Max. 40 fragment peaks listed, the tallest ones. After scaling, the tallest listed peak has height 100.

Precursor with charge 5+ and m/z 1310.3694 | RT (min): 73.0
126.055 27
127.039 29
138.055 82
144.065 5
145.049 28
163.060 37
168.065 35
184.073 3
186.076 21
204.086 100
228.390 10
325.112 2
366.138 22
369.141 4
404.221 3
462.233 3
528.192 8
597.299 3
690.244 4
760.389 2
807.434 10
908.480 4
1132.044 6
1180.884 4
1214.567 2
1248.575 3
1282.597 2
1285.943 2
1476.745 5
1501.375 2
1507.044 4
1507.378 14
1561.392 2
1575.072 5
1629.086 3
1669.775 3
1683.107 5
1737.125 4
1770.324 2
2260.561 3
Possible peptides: no peptide assigned
Observed mass: 6546.811 Da

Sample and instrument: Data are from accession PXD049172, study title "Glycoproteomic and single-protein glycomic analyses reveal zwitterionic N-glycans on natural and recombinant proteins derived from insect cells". Organisms in this study: Spodoptera frugiperda and Trichoplusia ni. Sample conditions: strain: Sf9; material: whole cell lysate; medium: IPL-41 medium without additives; time: 4 days; extract: tryptic glycopeptides, IP-HILIC enriched; fraction: IP-HILIC fraction 35. Proteins were cut into peptides with trypsin. Instrument: Orbitrap Exploris 480.